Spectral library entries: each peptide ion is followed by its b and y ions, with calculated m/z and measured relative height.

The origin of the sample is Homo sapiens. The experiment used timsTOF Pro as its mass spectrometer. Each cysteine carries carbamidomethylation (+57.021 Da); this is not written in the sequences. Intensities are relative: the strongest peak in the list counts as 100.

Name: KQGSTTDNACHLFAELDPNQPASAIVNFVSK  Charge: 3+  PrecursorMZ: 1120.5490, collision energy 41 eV
mz 830.87 intens 100 b15^2
mz 1149.10 intens 76 y21^2
mz 944.93 intens 74 b17^2
mz 887.41 intens 72 b16^2
mz 480.28 intens 64 y4
mz 877.51 intens 60 y8
mz 1383.66 intens 57 b26^2
mz 1313.59 intens 50 b12
mz 1050.48 intens 49 b19^2
mz 736.40 intens 44 y14^2
mz 1460.66 intens 43 b13
mz 806.48 intens 42 y7
mz 1114.51 intens 42 b20^2
mz 718.34 intens 41 b7
mz 693.39 intens 36 y6
mz 1471.79 intens 35 y14
mz 439.26 intens 13 y8^2

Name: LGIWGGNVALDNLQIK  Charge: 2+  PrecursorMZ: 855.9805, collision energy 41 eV
mz 914.53 intens 100 y8
mz 730.41 intens 52 y6
mz 388.26 intens 43 y3
mz 843.49 intens 39 y7
mz 615.38 intens 38 y5
mz 797.43 intens 35 b8
mz 1427.76 intens 32 y13
mz 527.30 intens 30 b5
mz 284.20 intens 28 b3
mz 260.20 intens 27 y2
mz 1127.64 intens 27 y10
mz 470.28 intens 25 b4
mz 1241.68 intens 25 y12
mz 1013.60 intens 24 y9
mz 698.36 intens 23 b7
mz 1096.58 intens 18 b11
mz 584.32 intens 18 b6
mz 501.34 intens 15 y4
mz 981.55 intens 14 b10
mz 868.47 intens 14 b9
mz 1184.66 intens 14 y11
mz 1210.62 intens 5 b12

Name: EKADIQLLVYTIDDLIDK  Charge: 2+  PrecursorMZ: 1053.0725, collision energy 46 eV
mz 1173.65 intens 100 b10
mz 798.44 intens 90 b7
mz 557.29 intens 72 b5
mz 685.35 intens 57 b6
mz 1095.56 intens 56 y9
mz 603.33 intens 41 y5
mz 718.36 intens 41 y6
mz 1010.59 intens 38 b9
mz 444.21 intens 31 b4
mz 1274.70 intens 31 b11
mz 1420.79 intens 30 y12
mz 911.52 intens 28 b8
mz 1194.63 intens 7 y10

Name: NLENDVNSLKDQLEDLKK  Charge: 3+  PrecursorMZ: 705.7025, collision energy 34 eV
mz 944.49 intens 100 y16^2
mz 879.97 intens 87 y15^2
mz 503.32 intens 84 y4
mz 715.90 intens 81 y12^2
mz 822.94 intens 77 y14^2
mz 988.53 intens 74 y8
mz 275.21 intens 71 y2
mz 765.43 intens 70 y13^2
mz 745.45 intens 70 y6
mz 658.87 intens 63 y11^2
mz 615.36 intens 59 y10^2
mz 357.18 intens 56 b3
mz 1001.03 intens 55 y17^2
mz 228.13 intens 45 b2
mz 1116.63 intens 44 y9
mz 586.25 intens 42 b5
mz 1430.78 intens 35 y12
mz 388.29 intens 35 y3
mz 632.36 intens 34 y5
mz 873.50 intens 13 y7

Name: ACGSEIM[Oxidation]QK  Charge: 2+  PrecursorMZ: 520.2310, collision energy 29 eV
mz 808.39 intens 100 y7
mz 275.17 intens 82 y2
mz 535.29 intens 76 y4
mz 422.21 intens 66 y3
mz 751.37 intens 65 y6
mz 968.42 intens 53 y8
mz 664.33 intens 43 y5

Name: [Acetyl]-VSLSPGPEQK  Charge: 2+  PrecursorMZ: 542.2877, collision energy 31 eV
mz 855.46 intens 100 y8
mz 429.23 intens 74 b4
mz 229.12 intens 56 b2
mz 501.27 intens 44 y4
mz 275.17 intens 27 y2
mz 404.21 intens 25 y3
mz 809.40 intens 23 b8

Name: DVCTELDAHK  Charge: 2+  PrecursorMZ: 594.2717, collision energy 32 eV
mz 583.32 intens 100 y5
mz 813.41 intens 58 y7
mz 470.24 intens 39 y4
mz 284.17 intens 37 y2
mz 1041.43 intens 37 b9
mz 355.21 intens 35 y3
mz 375.13 intens 33 b3
mz 973.44 intens 33 y8
mz 712.36 intens 22 y6
mz 1072.51 intens 20 y9

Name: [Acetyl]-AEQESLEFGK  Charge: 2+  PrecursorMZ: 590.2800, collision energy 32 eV
mz 480.25 intens 100 y4
mz 593.33 intens 77 y5
mz 937.46 intens 71 y8
mz 680.36 intens 68 y6
mz 371.16 intens 56 b3
mz 204.13 intens 55 y2
mz 587.23 intens 52 b5
mz 809.40 intens 48 y7
mz 351.20 intens 47 y3
mz 500.20 intens 46 b4
mz 243.10 intens 21 b2

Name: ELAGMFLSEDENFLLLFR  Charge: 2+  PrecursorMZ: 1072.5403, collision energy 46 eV
mz 762.39 intens 100 b7
mz 502.23 intens 87 b5
mz 243.13 intens 73 b2
mz 1051.59 intens 67 y8
mz 435.27 intens 52 y3
mz 322.19 intens 50 y2
mz 1382.70 intens 49 y11
mz 922.55 intens 47 y7
mz 649.30 intens 46 b6
mz 548.36 intens 45 y4
mz 1495.78 intens 41 y12
mz 661.44 intens 34 y5
mz 978.46 intens 33 b9
mz 1295.66 intens 30 y10
mz 808.51 intens 7 y6

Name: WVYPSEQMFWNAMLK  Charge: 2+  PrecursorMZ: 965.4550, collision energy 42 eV
mz 909.47 intens 100 y7
mz 762.40 intens 80 y6
mz 286.15 intens 74 b2
mz 449.22 intens 66 b3
mz 260.20 intens 55 y2
mz 1168.56 intens 55 y9
mz 576.32 intens 54 y5
mz 1644.75 intens 50 y13
mz 546.27 intens 45 b4
mz 1297.61 intens 44 y10
mz 1040.51 intens 41 y8
mz 1481.69 intens 40 y12
mz 1384.64 intens 7 y11